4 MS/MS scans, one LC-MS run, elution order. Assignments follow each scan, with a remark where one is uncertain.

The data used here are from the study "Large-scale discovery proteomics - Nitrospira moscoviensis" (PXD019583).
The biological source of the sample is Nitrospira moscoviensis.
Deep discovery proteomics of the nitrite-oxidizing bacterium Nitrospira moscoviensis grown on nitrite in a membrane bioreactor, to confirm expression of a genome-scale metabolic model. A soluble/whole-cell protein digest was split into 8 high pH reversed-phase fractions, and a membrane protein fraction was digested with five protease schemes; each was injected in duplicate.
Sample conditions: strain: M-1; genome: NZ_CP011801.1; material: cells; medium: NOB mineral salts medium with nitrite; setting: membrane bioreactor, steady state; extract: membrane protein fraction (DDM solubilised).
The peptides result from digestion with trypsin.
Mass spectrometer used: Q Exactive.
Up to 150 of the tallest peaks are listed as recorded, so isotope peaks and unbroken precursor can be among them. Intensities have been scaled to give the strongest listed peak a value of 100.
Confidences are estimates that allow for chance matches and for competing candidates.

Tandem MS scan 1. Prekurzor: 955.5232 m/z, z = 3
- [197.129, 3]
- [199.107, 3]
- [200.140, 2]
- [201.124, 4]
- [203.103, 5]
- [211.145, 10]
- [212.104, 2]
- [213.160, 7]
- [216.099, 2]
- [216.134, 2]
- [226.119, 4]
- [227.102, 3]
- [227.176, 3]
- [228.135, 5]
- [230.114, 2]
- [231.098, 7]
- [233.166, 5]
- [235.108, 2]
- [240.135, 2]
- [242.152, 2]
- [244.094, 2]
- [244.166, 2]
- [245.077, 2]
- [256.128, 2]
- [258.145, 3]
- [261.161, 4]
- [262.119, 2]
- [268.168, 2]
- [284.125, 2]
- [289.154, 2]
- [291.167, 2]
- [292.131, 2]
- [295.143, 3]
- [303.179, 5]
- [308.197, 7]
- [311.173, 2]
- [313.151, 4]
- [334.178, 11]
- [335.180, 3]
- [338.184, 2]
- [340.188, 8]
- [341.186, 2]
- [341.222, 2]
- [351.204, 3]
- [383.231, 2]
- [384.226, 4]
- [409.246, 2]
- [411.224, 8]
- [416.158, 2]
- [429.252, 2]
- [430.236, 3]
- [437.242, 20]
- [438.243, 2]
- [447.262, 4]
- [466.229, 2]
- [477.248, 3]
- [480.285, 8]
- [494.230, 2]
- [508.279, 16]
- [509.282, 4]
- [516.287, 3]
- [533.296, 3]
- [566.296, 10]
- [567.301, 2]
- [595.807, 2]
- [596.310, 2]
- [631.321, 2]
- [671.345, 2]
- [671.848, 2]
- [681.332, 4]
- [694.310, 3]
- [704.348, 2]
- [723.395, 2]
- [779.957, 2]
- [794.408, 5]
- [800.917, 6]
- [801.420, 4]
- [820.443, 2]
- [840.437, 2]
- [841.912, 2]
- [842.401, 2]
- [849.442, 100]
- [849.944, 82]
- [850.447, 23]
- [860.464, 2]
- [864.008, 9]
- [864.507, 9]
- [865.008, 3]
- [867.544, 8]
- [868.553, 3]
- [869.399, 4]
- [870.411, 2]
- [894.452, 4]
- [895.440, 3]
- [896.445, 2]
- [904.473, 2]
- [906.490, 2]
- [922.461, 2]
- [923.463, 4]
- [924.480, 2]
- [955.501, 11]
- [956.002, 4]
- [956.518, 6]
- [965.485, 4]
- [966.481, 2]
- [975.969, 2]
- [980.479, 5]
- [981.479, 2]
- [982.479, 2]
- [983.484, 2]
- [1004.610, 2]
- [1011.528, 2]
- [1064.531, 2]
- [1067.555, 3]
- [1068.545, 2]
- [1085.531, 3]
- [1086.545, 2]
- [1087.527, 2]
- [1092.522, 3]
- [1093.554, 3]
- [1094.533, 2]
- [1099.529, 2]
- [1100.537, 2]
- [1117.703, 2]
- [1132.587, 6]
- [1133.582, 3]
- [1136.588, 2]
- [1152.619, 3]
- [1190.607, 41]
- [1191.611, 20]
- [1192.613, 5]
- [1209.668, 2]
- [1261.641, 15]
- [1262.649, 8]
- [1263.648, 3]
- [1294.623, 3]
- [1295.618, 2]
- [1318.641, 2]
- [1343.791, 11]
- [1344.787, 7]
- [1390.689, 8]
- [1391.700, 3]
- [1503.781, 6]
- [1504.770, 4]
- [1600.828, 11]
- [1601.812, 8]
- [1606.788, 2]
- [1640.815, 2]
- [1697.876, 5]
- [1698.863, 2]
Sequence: SVFLLSIDFDPASKPELHPQAVAILR selected as M+1
Reliability: low
Peaks accounted for: 334.18 b3, 335.18 b3 isotope, 429.25 b4-H2O, 447.26 b4, 779.96 y14 2+, 800.92 b15-NH3 2+, 801.42 b15-NH3 2+ isotope, 864.01 y16 2+, 864.51 y16 2+ isotope, 865.01 y16 2+ 2nd isotope, 867.54 y8, 868.55 y8 isotope, 1004.61 y9, 1117.70 y10, 1152.62 y21 2+, 1343.79 y12, 1344.79 y12 isotope, 1503.78 b14-NH3, 1600.83 b15-NH3

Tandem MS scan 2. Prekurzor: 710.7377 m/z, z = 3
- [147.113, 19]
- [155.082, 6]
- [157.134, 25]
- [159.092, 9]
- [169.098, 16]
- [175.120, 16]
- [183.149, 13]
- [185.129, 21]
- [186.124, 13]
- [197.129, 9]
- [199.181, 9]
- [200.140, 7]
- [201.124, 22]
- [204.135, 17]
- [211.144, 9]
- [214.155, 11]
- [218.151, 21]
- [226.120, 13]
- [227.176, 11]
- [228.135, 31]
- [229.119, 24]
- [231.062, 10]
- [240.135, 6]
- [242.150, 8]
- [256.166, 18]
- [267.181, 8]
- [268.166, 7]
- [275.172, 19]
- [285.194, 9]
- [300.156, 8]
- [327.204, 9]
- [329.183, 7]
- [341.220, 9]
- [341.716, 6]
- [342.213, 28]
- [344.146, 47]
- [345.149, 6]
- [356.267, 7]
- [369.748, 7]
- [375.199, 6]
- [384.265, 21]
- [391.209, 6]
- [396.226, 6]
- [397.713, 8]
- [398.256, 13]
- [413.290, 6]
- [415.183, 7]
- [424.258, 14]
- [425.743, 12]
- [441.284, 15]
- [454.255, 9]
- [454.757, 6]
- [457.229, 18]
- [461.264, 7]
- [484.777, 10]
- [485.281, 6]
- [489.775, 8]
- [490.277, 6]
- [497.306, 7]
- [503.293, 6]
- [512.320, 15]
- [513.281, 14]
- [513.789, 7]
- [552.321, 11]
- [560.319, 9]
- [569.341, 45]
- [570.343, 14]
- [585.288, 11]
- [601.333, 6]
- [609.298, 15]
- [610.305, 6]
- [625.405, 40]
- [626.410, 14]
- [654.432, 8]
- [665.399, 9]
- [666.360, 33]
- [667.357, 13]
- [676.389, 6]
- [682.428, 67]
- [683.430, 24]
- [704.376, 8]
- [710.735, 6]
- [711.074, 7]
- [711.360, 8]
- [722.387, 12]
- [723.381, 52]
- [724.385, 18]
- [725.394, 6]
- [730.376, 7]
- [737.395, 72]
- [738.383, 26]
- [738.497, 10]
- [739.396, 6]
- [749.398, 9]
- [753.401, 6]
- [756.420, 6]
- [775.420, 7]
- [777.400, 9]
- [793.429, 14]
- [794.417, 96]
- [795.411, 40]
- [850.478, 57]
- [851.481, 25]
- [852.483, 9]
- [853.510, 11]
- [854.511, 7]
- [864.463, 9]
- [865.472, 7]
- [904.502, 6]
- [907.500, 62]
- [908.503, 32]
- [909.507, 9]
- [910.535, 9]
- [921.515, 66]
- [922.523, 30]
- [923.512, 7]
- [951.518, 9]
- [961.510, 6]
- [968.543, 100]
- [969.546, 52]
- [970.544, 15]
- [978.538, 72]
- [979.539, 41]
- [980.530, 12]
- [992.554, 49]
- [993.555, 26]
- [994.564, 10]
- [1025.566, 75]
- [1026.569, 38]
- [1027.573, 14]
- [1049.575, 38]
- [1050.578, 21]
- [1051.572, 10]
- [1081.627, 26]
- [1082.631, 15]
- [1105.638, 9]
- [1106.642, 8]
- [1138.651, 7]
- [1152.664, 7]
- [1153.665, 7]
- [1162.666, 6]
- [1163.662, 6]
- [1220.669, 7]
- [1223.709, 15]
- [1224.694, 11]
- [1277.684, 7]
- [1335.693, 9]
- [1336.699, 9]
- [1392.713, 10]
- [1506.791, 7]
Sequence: KGVVQILDDLAALAYRE(cam)AK
Reliability: medium
Peaks accounted for: 147.11 y1, 157.13 int. LA-CO, 169.10 b2-NH3, 185.13 int. LA, 186.12 b2, 199.18 int. IL-CO, 200.14 y2-H2O, 201.12 y2-NH3, 214.16 int. QI-CO, 218.15 y2, 227.18 int. IL, 228.14 int. VQ, 229.12 int. LD, 231.06 int. DD, 242.15 int. QI, 256.17 int. GVV, 267.18 b3-H2O, 268.17 b3-NH3, 285.19 b3, 300.16 int. DLA, 327.20 int. VVQ, 341.22 int. VQI, 344.15 int. LDD, 345.15 int. LDD isotope, 356.27 a4, 369.75 b7 2+, 384.27 b4, 391.21 int. AYR, 397.71 y6 2+, 415.18 int. DDLA, 454.26 y7 2+, 454.76 y7 2+ isotope, 457.23 int. ILDD, 484.78 b9 2+, 485.28 b9 2+ isotope, 489.78 y8 2+, 490.28 y8 2+ isotope, 512.32 b5, 560.32 y4, 625.41 b6, 626.41 b6 isotope, 710.74 precursor 3+, 711.07 precursor 3+ isotope, 723.38 y5, 724.39 y5 isotope, 725.39 y5 2nd isotope, 738.50 b7, 753.40 y13 2+, 777.40 y6-NH3, 794.42 y6, 853.51 b8, 854.51 b8 isotope, 907.50 y7, 908.50 y7 isotope, 909.51 y7 2nd isotope, 923.51 y16 2+, 951.52 b9-NH3, 961.51 y8-NH3, 968.54 b9, 969.55 b9 isotope, 970.54 b9 2nd isotope, 978.54 y8, 979.54 y8 isotope, 992.55 b18 2+, 1049.58 y9, 1050.58 y9 isotope, 1051.57 y9 2nd isotope, 1081.63 b10, 1082.63 b10 isotope, 1152.66 b11, 1153.67 b11 isotope, 1162.67 y10, 1163.66 y10 isotope, 1223.71 b12, 1277.68 y11, 1392.71 y12

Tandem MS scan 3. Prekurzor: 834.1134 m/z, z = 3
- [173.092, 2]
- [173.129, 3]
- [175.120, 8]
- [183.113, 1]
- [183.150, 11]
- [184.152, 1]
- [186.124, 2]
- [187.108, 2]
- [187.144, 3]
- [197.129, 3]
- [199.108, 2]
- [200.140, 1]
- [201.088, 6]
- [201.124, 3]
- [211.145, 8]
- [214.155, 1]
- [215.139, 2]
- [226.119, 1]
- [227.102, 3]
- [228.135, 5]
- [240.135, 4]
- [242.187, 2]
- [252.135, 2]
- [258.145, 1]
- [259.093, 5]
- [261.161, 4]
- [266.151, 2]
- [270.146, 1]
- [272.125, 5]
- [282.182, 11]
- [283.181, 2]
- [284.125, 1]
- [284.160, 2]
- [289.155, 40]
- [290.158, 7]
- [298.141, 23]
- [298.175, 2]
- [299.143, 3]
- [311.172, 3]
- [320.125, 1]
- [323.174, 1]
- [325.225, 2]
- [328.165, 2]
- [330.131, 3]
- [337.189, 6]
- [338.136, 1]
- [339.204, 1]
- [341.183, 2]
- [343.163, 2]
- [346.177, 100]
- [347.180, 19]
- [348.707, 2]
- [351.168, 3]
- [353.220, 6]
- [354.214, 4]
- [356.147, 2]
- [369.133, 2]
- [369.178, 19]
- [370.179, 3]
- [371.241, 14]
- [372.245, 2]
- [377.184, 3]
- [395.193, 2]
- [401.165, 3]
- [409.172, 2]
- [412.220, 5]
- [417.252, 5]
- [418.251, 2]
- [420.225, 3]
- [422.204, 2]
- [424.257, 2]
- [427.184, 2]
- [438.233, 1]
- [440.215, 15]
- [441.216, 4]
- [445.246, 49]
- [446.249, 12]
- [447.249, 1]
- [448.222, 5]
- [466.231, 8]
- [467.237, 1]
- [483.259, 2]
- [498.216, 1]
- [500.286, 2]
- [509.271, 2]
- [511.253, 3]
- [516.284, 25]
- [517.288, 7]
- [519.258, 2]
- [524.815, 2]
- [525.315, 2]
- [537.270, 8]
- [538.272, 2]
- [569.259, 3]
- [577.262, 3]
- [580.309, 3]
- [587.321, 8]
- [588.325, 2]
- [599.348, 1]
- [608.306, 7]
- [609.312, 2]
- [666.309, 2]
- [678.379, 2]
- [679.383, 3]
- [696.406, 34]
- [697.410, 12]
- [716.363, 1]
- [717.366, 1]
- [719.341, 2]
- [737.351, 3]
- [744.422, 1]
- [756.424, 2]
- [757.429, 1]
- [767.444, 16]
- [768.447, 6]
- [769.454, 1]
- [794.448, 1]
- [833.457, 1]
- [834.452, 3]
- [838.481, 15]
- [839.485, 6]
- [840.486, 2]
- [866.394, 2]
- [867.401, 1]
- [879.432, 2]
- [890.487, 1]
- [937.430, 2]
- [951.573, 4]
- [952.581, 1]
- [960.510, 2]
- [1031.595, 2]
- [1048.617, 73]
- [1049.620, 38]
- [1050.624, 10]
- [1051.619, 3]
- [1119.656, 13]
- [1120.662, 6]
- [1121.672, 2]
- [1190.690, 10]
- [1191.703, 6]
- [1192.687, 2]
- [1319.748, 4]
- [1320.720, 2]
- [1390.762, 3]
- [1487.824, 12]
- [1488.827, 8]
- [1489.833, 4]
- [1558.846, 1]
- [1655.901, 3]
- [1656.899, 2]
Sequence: (fo)-FLGVAAEEPAPAEAAPLAAPVEPVR
Reliability: fairly high
Molecular formula: C114H178N28O35; Precursor mass error: +7.0 ppm; Species: Nitrospira moscoviensis
Peaks accounted for: 173.09 int. AE-CO, 175.12 y1, 183.15 int. PL-CO, 184.15 int. PL-CO isotope, 186.12 y3 2+, 197.13 int. PV, 199.11 int. EP-CO, 201.09 int. AE, 211.15 int. PL, 227.10 int. EP, 228.14 int. GVA, 240.14 int. APA, 259.09 int. EE, 261.16 a2, 266.15 int. PAP, 272.13 int. AAE, 282.18 int. APL, 289.16 b2, 290.16 b2 isotope, 298.14 int. EPA, 299.14 int. EPA isotope, 328.17 b3-H2O, 330.13 int. AEE, 337.19 int. PAPA, 338.14 int. EEP-H2O, 339.20 int. AAPV, 343.16 int. AEAA, 346.18 b3, 347.18 b3 isotope, 348.71 y6 2+, 353.22 int. AAPL, 354.21 y3-NH3, 356.15 int. EEP, 369.18 int. APAE, 370.18 int. APAE isotope, 371.24 y3, 372.25 y3 isotope, 395.19 int. EPAP, 401.17 int. AAEE, 417.25 a4, 427.18 int. AEEP, 440.22 int. PAEAA, 441.22 int. PAEAA isotope, 445.25 b4, 446.25 b4 isotope, 447.25 b4 2nd isotope, 466.23 int. PAPAE, 467.24 int. PAPAE isotope, 483.26 y4-NH3, 500.29 y4, 516.28 b5, 517.29 b5 isotope, 524.82 y10 2+, 525.32 y10 2+ isotope, 537.27 int. PAPAEA, 538.27 int. PAPAEA isotope, 587.32 b6, 588.33 b6 isotope, 599.35 y5, 679.38 y6-NH3, 696.41 y6, 697.41 y6 isotope, 716.36 b7, 744.42 y15 2+, 767.44 y7, 768.45 y7 isotope, 769.45 y7 2nd isotope, 838.48 y8, 839.49 y8 isotope, 840.49 y8 2nd isotope, 951.57 y9, 952.58 y9 isotope, 1031.60 y10-NH3, 1048.62 y10, 1049.62 y10 isotope, 1050.62 y10 2nd isotope, 1051.62 y10 3rd isotope, 1119.66 y11, 1120.66 y11 isotope, 1121.67 y11 2nd isotope, 1190.69 y12, 1191.70 y12 isotope, 1390.76 y14, 1487.82 y15, 1488.83 y15 isotope, 1489.83 y15 2nd isotope

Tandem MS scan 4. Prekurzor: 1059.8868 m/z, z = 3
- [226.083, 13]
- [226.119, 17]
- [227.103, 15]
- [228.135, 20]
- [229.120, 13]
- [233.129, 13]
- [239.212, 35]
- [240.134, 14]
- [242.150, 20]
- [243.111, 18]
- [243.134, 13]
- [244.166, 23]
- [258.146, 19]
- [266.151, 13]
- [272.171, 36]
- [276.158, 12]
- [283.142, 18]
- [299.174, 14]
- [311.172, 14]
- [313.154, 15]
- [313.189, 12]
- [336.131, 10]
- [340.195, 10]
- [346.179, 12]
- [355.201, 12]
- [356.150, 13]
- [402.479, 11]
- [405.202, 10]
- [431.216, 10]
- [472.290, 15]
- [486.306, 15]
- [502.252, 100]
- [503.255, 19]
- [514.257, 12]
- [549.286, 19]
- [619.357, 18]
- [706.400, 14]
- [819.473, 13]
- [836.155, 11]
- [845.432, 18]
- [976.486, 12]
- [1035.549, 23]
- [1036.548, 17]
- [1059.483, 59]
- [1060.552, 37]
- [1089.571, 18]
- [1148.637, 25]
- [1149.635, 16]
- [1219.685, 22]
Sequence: VAQANINVDMIIQNM(ox)SQAALTDLSFTVPR selected as M+1
Reliability: low
Alternative assignments: VAQANINVDM(ox)IIQNMSQAALTDLSFTVPR selected as M+1 [very low]
Peaks accounted for (first sequence): 228.14 y4-NH3 2+, 272.17 y2, 299.17 b3, 472.29 y4, 619.36 y5, 706.40 y6, 819.47 y7, 1035.55 y9, 1036.55 y9 isotope, 1148.64 y10, 1149.64 y10 isotope, 1219.69 y11